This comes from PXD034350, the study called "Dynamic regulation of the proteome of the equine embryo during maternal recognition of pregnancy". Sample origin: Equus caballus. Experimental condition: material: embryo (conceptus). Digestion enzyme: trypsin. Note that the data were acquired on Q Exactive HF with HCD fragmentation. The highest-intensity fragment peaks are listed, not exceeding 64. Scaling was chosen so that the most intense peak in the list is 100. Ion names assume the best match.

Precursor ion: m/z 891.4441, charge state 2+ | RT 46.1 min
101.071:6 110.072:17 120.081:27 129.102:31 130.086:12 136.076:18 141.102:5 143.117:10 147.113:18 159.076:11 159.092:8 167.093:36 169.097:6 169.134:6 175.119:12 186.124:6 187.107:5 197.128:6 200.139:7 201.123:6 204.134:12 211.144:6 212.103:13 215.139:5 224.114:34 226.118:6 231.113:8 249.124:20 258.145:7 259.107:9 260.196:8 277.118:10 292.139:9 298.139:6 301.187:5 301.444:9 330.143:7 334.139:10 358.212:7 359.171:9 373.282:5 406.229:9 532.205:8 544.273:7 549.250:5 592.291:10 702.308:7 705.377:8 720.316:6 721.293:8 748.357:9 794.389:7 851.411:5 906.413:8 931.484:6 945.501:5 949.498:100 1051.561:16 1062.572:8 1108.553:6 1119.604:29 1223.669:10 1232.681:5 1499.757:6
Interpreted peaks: y1 at 147.113 | y4 at 406.229 | y5 at 592.291 | y6 at 705.377 | y8 at 949.498 | y9 at 1062.572 | y10 at 1119.604 | y11 at 1232.681 | b2 at 277.118 | b7 at 720.316 | y1-H2O at 129.102 | y1-NH3 at 130.086 | y2-H2O at 200.139 | y2-NH3 at 201.123 | y8-H2O at 931.484 | b2-H2O at 259.107 | b3-H2O at 330.143 | b5-H2O at 532.205 | b7-H2O at 702.308 | a2 at 249.124 | int. SA at 159.076 | int. IP at 211.144 | int. SLG at 258.145 | int. FAD at 334.139 | int. IPF at 358.212 | int. PFLE(cam) at 544.273 | F immonium at 120.081
Putative peptide: EFADSLGIPFLE(cam)TSAK
Chance of being right: 0.90
Chemical formula: C81H124N18O27
Error: -8.2 ppm
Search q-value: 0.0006
Precursor neutral mass: 1780.874 Da
Residues the ladder does not order: E1-F2, A3-S5, P9-F10, T13-A15